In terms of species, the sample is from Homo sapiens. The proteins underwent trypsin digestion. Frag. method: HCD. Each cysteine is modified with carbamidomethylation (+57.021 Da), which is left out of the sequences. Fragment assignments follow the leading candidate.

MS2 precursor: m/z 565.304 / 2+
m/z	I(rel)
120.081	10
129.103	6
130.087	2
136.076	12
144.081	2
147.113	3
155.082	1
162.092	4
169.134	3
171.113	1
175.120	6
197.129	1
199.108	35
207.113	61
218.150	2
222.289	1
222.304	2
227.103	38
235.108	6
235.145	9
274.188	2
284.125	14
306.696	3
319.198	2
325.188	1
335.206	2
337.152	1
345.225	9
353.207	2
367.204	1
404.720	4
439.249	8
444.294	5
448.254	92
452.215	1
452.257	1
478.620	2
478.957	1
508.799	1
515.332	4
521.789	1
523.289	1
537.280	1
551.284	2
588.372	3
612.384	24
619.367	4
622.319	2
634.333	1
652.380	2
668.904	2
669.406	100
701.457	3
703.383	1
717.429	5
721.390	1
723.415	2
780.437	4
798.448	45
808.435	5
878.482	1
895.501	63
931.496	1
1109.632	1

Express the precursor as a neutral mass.
The expression (m/z − 1.00728) × 2 evaluates to 1128.593 Da.

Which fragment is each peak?
175.120: y1; 274.188: y2; 345.225: y3; 444.294: y4; 515.332: y5; 612.384: y6; 306.696: y6++; 669.406: y7; 335.206: y7++; 798.448: y8; 895.501: y9; 448.254: y9++; 521.789: y10++; 235.108: b2; 652.380: y7-NH3; 780.437: y8-H2O; 878.482: y9-NH3; 439.249: y9-H2O++; 207.113: a2; 155.082: internal GP; 171.113: internal AV; 199.108: internal PE-CO; 227.103: internal PE; 284.125: internal PEG; 325.188: internal GPAV; 452.215: internal PEGPA; 551.284: internal PEGPAV; 120.081: immonium F

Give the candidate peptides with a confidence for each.
#1 SFPEGPAVAVR, very strong, 99%

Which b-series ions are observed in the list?
b2.